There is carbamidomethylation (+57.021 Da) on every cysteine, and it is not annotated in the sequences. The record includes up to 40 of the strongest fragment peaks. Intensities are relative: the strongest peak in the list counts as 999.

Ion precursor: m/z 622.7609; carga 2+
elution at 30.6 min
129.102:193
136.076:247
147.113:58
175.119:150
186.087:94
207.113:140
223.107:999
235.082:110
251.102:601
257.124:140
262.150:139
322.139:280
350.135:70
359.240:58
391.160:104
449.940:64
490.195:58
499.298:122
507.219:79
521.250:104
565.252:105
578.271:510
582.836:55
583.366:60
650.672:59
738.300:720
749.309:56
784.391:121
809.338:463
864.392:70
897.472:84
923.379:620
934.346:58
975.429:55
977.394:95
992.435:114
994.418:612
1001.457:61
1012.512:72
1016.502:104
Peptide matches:
#1 SYANACGCVSR [firm]
Calculated mass: 1243.5074 Da; Cleavages seen: 8 of 10; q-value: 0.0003
Peaks accounted for:
a(2)	223.107
y(6)	738.300
y(8)	923.379
y(9)	994.418
b(2)	251.102
y(5)	578.271
y(7)	809.338
b(3)	322.139
Imm-Y	136.076
y(1)	175.119
internal ANA	257.124
y(2)	262.150
y(4)	521.250
y(9)-NH3	977.394
internal AN	186.087
b(5)	507.219
b(5)-NH3	490.195

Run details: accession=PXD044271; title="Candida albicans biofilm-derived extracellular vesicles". Sample origin: Candida albicans. Enzyme used for proteolysis: trypsin. The experiment used Q Exactive HF as its mass spectrometer.